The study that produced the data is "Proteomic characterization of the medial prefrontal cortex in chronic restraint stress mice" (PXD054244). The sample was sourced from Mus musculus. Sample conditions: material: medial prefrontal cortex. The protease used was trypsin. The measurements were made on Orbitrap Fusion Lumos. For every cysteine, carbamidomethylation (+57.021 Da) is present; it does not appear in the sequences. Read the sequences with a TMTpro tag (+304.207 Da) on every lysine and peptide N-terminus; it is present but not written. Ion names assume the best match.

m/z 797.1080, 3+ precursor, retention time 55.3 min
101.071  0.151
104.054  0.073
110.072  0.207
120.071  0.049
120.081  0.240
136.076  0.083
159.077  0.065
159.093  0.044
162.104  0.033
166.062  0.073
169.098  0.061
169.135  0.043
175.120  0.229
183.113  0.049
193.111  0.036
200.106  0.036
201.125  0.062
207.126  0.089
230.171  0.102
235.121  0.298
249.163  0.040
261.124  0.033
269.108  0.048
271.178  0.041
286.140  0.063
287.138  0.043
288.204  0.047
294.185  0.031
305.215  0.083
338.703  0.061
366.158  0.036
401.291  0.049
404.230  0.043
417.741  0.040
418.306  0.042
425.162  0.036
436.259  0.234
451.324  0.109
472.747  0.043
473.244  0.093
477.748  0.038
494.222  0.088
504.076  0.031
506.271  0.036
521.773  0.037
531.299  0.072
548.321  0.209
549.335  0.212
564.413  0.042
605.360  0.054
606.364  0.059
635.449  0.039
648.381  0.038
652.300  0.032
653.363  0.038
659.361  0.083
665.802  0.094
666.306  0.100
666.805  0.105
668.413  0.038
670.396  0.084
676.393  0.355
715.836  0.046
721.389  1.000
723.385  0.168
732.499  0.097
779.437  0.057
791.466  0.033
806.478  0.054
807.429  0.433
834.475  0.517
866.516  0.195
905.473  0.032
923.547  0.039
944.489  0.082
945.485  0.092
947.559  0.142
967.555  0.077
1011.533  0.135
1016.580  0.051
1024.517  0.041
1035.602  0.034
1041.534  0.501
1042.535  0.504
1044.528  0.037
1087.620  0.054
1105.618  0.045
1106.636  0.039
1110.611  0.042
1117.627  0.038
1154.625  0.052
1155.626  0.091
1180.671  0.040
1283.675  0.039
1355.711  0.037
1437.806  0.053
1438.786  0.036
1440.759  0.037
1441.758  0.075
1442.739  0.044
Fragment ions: 101.071 Imm-Q, 104.054 Imm-M, 120.081 Imm-F, 175.120 y1, 271.178 y2-NH3, 286.140 internal GDL, 288.204 y2, 294.185 internal PVP, 305.215 whole tag, 401.291 y3, 605.360 b3, 653.363 y6-NH3, 659.361 b4-NH3, 670.396 y6, 676.393 b4, 807.429 b5, 866.516 y8, 967.555 y9, 1011.533 b7, 1110.611 b8, 1180.671 y11
Rank 1: QTAAMFGVVNVTPVPGDLLR
Match confidence: highly likely, 90%
Elemental formula: C101[13C]7H178N26[15N]2O30S; Theoretical neutral mass: 2388.3160 Da; Bonds covered: 12 of 19; Protein match: Tau-tubulin kinase 1 (Ttbk1, Q6PCN3); Protein positions: 333-352; Taxon: Mus musculus; Neutral mass: 2388.302 Da; Order not fixed by the main ion series: Q1-A3, F6-G7, N10-V11, P13-V14, P15-D17